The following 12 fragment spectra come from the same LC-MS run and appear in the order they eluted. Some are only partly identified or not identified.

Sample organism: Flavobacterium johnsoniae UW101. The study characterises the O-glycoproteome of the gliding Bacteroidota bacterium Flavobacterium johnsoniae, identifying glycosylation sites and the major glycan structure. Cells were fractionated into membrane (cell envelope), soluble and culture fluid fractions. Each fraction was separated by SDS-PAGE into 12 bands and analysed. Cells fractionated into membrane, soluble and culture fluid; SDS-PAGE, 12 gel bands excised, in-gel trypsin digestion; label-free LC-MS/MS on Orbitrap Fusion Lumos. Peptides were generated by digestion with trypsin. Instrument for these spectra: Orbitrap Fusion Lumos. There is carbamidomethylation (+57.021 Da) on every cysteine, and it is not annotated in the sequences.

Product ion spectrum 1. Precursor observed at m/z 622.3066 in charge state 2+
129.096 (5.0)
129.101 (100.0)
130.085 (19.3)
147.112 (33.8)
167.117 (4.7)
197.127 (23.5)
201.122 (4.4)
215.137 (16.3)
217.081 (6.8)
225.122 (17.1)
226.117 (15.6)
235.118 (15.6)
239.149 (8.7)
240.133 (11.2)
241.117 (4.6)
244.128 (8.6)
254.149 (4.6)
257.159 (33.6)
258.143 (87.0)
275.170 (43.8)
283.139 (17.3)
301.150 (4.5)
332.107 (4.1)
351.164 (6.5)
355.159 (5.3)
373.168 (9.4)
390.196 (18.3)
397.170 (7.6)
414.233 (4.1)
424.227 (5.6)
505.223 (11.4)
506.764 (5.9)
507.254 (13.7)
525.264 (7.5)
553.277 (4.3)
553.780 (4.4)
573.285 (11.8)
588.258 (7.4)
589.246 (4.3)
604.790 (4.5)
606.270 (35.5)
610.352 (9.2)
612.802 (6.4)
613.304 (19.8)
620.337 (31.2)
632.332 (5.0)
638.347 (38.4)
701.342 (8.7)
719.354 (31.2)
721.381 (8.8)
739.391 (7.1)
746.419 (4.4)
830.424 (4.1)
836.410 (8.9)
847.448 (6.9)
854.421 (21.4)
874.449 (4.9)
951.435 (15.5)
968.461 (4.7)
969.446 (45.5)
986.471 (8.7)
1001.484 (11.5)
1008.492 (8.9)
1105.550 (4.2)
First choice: ELGD(-h2o)KLTDDQK (likely, 75%) or E(-h2o)LGDKLTDDQK (long shot, 15%)
Positional isomers that this scan does not fully resolve.
Peak identities, assuming the first:
ion	m/z
y1-18	129.101
y2-17	258.143
b9	969.446
y2	275.170
b6	638.347
y5	606.270
y1	147.112
y2-18	257.159
y6	719.354
b6-18	620.337
b8	854.421
prec-18^2	613.304
y1-17	130.085
y3	390.196
GD(-h2o)K internal	283.139
b2-18	225.122
a2	215.137
D(-h2o)K internal	226.117
b9-18	951.435
b5-18	507.254
y9	1001.484
y4	505.223
y3-17	373.168
a6	610.352
b8-18	836.410
b7-18	721.381
y6-18	701.342
b4	397.170
b5	525.264
y5-18	588.258
b7	739.391
y7	847.448
TD internal	217.081
y7^2	424.227
y5-17	589.246
TDD internal	332.107
y7-17	830.424

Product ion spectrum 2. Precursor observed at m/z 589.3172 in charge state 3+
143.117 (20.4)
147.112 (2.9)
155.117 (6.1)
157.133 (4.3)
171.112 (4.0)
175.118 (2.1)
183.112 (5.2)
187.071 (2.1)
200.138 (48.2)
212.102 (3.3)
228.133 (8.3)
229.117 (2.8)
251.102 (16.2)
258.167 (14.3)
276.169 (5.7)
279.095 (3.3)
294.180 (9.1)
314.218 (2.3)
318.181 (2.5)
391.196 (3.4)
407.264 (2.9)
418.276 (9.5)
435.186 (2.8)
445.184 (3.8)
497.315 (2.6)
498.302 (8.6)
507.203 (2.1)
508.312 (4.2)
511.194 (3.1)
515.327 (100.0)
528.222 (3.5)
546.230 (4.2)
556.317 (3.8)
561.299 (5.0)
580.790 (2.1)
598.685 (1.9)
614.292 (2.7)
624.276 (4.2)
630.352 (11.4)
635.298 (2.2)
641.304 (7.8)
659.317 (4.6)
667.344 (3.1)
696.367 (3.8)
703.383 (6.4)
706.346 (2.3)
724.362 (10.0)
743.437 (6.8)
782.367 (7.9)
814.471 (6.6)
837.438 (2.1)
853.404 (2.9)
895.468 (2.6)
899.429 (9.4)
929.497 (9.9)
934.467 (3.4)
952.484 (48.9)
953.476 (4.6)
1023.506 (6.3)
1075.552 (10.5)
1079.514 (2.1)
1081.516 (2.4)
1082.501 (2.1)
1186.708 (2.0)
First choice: GIFKDYIDALDPSK(me2)R (very likely, 85%)
Modified residues: dimethylation on K14
Precursor mass error: -6.4 ppm
Peak identities:
ion	m/z
y4	515.327
a2	143.117
DY-28 internal	251.102
y4^2	258.167
y5	630.352
b6	724.362
y8	929.497
y3	418.276
y4-17	498.302
y6	743.437
y7	814.471
b9	1023.506
FK internal	276.169
b5	561.299
b2	171.112
a6	696.367
FKD internal	391.196
b8-18	934.467
DY internal	279.095
ID internal	229.117
y4-18	497.315
b3	318.181
b6-18	706.346
y2-17	314.218
b7	837.438
DA internal	187.071
y1	175.118
DYID internal	507.203

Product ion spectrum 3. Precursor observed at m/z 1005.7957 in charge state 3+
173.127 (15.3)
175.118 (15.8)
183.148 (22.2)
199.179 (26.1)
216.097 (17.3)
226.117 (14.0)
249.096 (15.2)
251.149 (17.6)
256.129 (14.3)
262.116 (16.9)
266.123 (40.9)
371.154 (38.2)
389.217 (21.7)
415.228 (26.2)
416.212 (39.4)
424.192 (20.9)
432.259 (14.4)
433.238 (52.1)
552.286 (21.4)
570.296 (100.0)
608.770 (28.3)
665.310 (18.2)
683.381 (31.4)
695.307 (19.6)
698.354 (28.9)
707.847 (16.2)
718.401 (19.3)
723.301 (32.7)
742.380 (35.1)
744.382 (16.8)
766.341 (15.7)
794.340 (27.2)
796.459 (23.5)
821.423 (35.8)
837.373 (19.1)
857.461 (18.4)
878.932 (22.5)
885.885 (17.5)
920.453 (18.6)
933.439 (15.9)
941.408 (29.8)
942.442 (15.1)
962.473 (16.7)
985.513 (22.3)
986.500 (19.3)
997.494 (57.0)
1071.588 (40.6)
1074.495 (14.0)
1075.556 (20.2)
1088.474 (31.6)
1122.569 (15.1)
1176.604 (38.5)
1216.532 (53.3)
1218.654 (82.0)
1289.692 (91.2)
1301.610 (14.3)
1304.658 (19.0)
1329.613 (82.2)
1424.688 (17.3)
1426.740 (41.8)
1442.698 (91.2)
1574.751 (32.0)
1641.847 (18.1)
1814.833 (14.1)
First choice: ENNYHKSDDIILCTDLPEDATEFFK as its M+1 isotope (toss-up, 60%)
Peak identities:
ion	m/z
y4	570.296
b12	1442.698
b11	1329.613
b10	1216.532
y6	742.380
b10^2	608.770
y4-18	552.286
EFF internal	424.192
b11^2	665.310
a2	216.097
b12-18	1424.688
a11	1301.610

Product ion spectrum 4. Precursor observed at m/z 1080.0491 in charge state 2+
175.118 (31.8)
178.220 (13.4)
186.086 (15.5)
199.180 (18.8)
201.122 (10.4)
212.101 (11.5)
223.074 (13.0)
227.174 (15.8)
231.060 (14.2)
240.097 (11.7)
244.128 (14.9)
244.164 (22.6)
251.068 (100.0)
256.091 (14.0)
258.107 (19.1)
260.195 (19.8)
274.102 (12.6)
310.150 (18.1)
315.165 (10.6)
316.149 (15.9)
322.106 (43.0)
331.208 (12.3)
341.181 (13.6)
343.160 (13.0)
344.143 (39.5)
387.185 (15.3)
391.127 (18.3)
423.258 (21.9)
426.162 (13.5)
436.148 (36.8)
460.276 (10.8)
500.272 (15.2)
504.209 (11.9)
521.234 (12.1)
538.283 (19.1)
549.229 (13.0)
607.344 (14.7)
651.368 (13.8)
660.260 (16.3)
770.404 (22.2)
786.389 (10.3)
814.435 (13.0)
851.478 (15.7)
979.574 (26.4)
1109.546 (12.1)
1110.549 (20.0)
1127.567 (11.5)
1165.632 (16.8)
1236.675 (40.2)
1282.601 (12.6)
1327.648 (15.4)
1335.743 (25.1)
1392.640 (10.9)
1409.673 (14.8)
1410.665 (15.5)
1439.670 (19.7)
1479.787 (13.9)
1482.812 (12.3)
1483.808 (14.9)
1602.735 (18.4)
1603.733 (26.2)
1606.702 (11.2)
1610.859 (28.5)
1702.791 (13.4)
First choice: SM(diox)ANIGAFVAADKTVIDYLK (very likely, 90%)
Modified residues: dioxidation on M2
Precursor mass error: -6.6 ppm
Peak identities:
ion	m/z
b2	251.068
b3	322.106
y11	1236.675
b4	436.148
y15	1610.859
y8	979.574
y12	1335.743
y3	423.258
y2	260.195
AAD internal	258.107
y4	538.283
y10	1165.632
b7-17	660.260
y7	851.478
b14 iso1	1410.665
AN internal	186.086
DK internal	244.128
y13 iso1	1483.808
b14	1409.673
y5	651.368
a2	223.074
b5	549.229
y13	1482.812
a5	521.234
b14-17	1392.640
ADK internal	315.165
TV internal	201.122

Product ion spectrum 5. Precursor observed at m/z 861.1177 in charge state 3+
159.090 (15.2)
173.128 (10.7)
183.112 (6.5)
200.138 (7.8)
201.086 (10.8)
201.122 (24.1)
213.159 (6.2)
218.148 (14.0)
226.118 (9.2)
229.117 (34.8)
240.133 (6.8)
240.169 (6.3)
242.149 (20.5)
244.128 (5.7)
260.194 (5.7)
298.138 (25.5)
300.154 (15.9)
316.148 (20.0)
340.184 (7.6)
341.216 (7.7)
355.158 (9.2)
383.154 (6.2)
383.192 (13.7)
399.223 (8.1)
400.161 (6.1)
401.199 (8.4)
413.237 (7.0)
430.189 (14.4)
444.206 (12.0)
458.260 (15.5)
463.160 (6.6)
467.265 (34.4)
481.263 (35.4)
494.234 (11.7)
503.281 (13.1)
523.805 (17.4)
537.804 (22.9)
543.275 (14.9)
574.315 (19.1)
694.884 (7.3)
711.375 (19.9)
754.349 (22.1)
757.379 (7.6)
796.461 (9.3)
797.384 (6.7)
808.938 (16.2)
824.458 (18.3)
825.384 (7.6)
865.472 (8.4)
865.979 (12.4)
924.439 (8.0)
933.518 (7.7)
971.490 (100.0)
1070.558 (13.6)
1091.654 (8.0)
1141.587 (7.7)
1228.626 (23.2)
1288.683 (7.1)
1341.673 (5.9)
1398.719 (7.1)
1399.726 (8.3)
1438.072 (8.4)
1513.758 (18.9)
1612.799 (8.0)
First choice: VESIAEVLQVN(deam)GISAVPYHAGLDAK (very likely, 90%)
Modified residues: deamidation on N11
Precursor mass error: -4.7 ppm
Peak identities:
ion	m/z
y9	971.490
b2	229.117
b3-18	298.138
a2	201.122
y12	1228.626
AGL internal	242.149
b3	316.148
y7	711.375
y6	574.315
y15	1513.758
AEV internal	300.154
y2	218.148
y10	1070.558
y5	503.281
ESIA internal	401.199
y14 iso1	1399.726
y2-18	200.138
VLQ internal	341.216
y11	1141.587
y15^2	757.379
y14	1398.719
IAEV internal	413.237

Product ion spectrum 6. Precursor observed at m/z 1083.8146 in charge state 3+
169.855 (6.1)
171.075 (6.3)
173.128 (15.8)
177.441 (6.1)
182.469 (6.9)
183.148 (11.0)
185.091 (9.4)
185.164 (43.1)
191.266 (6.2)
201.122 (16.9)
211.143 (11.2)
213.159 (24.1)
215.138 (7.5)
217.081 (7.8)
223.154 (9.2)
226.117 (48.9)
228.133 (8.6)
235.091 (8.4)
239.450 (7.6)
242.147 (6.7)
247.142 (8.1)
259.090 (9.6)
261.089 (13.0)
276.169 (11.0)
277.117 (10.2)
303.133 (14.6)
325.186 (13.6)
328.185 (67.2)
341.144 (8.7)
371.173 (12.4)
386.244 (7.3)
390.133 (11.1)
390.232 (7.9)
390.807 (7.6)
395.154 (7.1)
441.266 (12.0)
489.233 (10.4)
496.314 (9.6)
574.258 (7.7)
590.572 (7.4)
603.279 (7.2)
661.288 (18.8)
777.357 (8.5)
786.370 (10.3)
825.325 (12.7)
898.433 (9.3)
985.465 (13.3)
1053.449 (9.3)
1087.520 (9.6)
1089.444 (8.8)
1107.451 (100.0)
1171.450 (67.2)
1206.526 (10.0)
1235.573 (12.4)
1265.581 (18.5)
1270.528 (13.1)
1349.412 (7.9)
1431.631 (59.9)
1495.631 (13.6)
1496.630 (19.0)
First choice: LVDIMEEFKCPLYDPQVPERYDEM(ox)SE as its M+1 isotope (very likely, 85%)
Modified residues: oxidation on M24
Peak identities:
ion	m/z
y9-64	1107.451
b3	328.185
y9	1171.450
y12-64	1431.631
a2	185.164
b2	213.159
y12 iso1	1496.630
PERYD internal	661.288
b10	1265.581
y12	1495.631
PQV internal	325.186
y10	1270.528
CPL internal	371.173
b4	441.266
MEE internal	390.133
PLYD internal	489.233
y10-64	1206.526
DPQ internal	341.144
y2	235.091
y2-18	217.081

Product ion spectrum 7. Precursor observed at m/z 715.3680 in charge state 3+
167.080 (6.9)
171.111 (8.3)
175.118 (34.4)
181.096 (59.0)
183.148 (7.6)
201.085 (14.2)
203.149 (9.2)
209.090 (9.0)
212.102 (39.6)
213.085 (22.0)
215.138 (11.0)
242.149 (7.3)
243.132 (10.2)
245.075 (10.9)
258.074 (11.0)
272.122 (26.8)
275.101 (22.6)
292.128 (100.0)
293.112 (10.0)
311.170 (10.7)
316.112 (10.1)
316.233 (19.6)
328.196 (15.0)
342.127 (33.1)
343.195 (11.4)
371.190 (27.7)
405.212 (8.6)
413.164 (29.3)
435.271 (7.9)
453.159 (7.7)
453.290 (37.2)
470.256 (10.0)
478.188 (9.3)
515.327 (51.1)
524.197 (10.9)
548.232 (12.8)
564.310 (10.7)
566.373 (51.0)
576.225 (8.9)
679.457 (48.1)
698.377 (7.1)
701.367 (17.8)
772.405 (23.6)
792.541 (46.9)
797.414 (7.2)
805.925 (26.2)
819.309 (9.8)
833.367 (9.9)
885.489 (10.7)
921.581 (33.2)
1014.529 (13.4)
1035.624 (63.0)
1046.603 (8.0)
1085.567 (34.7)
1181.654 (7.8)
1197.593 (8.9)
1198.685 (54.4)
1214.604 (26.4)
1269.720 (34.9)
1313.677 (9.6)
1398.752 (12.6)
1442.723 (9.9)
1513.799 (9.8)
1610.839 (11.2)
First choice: YQIEPDEAYNEIILHIR(me2) (very likely, 85%)
Modified residues: dimethylation on R17
Precursor mass error: -6.0 ppm
Peak identities:
ion	m/z
b2	292.128
y8	1035.624
y9	1198.685
y4	566.373
y5	679.457
y6	792.541
y3	453.290
y10	1269.720
y7	921.581
EPD internal	342.127
PDEA internal	413.164
QIE internal	371.190
y13^2	805.925
b2-17	275.101
PD internal	213.085
y2	316.233
EA internal	201.085
y11	1398.752
y13	1610.839
IE-28 internal	215.138
DE internal	245.075
IE internal	243.132
DEA internal	316.112
NEII internal	470.256
y12	1513.799
EAYN internal	478.188
y1	203.149
PDEAY internal	576.225
b3	405.212
y9-17	1181.654
QI internal	242.149
y13-17^2	797.414

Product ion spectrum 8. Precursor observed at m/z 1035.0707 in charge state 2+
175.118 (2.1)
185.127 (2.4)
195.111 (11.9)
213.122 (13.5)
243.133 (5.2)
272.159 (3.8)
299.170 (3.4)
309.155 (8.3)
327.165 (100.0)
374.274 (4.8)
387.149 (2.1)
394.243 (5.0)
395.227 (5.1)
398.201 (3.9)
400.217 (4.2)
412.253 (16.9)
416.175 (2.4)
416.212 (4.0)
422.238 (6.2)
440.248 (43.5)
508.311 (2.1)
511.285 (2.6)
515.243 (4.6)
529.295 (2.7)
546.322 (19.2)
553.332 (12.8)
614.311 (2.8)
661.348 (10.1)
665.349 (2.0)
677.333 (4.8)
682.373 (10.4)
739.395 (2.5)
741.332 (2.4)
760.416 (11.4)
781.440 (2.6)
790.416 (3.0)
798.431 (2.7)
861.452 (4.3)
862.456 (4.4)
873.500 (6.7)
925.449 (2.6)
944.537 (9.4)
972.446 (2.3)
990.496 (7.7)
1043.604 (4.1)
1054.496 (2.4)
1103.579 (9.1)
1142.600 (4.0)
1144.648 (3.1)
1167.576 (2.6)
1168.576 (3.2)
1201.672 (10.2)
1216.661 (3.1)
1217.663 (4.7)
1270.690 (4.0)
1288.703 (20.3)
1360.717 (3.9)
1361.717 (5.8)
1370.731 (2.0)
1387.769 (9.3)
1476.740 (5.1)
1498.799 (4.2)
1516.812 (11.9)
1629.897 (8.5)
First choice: (ac)-IGNIIEVSGTVAIVDGDKVK (very likely, 85%)
Modified residues: acetylation on the N-terminus
Precursor mass error: -7.1 ppm
Peak identities:
ion	m/z
b3	327.165
b4	440.248
y13	1288.703
y5	546.322
a4	412.253
b2	213.122
b5	553.332
y15	1516.812
b2-18	195.111
y7	760.416
b6	682.373
y12	1201.672
y6	661.348
y9	944.537
y14	1387.769
y16	1629.897
b3-18	309.155
y8	873.500
b4-18	422.238
IE internal	243.133
y3	374.274
GDKV internal	400.217
y15-18	1498.799
y10	1043.604
y13-18	1270.690
TVA internal	272.159
a3	299.170
y11	1144.648
y5-17	529.295
b7	781.440
a2	185.127
DGDK internal	416.175
VDGD internal	387.149
b6-17	665.349

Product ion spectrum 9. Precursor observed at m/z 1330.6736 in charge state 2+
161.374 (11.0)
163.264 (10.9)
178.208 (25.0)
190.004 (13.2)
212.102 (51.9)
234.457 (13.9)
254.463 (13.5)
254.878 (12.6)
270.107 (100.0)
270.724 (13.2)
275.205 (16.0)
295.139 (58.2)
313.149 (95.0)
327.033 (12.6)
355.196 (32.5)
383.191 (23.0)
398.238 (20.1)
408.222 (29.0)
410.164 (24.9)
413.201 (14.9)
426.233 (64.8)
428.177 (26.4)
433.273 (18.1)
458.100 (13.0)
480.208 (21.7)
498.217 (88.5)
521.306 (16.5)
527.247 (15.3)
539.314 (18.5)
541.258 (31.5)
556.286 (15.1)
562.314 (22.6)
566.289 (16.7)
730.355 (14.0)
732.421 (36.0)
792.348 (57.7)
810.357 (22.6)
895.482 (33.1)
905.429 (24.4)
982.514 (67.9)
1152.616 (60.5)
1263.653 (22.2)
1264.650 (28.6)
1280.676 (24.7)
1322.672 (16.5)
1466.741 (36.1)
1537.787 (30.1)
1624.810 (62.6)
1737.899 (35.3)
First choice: (+26)-GGEIDPNTLISAWQGISYGIESAKK (likely, 80%)
Peak identities:
ion	m/z
b3	270.107
PNT internal	313.149
b5	498.217
y9	982.514
PNTL internal	426.233
y15	1624.810
y11	1152.616
PNT-18 internal	295.139
b8-18	792.348
PN internal	212.102
y13	1466.741
y7	732.421
y16	1737.899
y8	895.482
a4	355.196
y14	1537.787
y12-17 iso1	1264.650
DPNT internal	428.177
y12	1280.676
b9-18	905.429
b4	383.191
b8	810.357
y5	562.314
y12-17	1263.653
b5-18	480.208
PNTLI internal	539.314
y4	433.273
y2	275.205

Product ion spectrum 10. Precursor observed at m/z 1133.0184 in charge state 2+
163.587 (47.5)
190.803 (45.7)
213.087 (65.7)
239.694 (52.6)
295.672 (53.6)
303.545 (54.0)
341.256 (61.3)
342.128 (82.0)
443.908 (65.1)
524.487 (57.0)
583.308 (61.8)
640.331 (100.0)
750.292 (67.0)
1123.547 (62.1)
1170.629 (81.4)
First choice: DPEQSFFEDFPTALGYSVSK as its M+1 isotope (toss-up, 60%)
Peak identities:
ion	m/z
y6	640.331
b3	342.128
b2	213.087
y5	583.308

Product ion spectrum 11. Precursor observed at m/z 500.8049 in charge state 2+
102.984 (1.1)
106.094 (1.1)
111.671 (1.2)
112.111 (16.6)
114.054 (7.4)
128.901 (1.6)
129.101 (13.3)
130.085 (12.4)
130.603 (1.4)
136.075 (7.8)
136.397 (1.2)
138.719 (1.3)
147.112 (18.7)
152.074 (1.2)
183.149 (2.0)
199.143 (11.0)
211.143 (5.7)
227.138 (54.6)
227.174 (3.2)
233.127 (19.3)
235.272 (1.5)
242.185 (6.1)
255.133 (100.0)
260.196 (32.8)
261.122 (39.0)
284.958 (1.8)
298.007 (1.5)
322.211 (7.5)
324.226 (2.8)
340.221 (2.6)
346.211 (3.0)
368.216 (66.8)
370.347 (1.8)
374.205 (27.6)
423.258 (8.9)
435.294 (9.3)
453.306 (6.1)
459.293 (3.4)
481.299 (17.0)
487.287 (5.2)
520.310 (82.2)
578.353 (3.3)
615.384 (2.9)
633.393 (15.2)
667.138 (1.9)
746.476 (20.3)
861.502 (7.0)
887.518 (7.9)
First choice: (+26)-IDLLPYLK (very likely, 90%)
Modified residues: an acetaldehyde adduct on the N-terminus
Precursor mass error: -5.2 ppm
Peak identities:
ion	m/z
b2	255.133
y4	520.310
b3	368.216
a2	227.138
PY internal	261.122
y2	260.196
LPY internal	374.205
y6	746.476
PY-28 internal	233.127
y1	147.112
b4	481.299
a1	112.111
y5	633.393
y1-18	129.101
y1-17	130.085
y3	423.258
imm(Y)	136.075
y7	861.502
y2-18	242.185
a4	453.306
LP internal	211.143
LLPY internal	487.287
b5	578.353
LL internal	227.174
LLP internal	324.226
a3	340.221
LP-28 internal	183.149

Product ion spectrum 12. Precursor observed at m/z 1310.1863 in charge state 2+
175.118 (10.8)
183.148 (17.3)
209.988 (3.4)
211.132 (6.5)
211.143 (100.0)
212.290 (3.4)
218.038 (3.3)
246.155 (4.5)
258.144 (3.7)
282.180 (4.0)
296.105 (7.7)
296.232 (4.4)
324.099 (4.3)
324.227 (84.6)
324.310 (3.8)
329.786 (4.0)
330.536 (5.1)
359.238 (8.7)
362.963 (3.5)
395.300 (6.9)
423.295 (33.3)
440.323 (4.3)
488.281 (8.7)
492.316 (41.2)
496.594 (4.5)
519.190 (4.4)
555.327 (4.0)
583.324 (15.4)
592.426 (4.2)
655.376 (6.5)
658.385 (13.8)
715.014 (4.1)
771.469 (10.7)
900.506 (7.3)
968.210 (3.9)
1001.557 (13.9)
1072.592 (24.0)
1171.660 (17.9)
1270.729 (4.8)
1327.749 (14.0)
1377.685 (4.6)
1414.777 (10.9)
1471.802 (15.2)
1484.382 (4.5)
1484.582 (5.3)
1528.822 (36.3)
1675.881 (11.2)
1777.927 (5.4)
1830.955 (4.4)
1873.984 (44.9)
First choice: (+26)-IAIVCYPTFGGSGVVATELGLELAR (very likely, 90%)
Modified residues: an acetaldehyde adduct on the N-terminus
Precursor mass error: -7.5 ppm
Peak identities:
ion	m/z
b2	211.143
b3	324.227
y19	1873.984
y16	1528.822
b4	423.295
y10	1072.592
y11	1171.660
a2	183.148
b5	583.324
y15	1471.802
y13	1327.749
y9	1001.557
y6	658.385
y17	1675.881
y14	1414.777
y1	175.118
y7	771.469
y4	488.281
y3	359.238
CY-28 internal	296.105
y8	900.506
a4	395.300
y13-18^2	655.376
y12	1270.729
y2	246.155
a3	296.232
CY internal	324.099
a5	555.327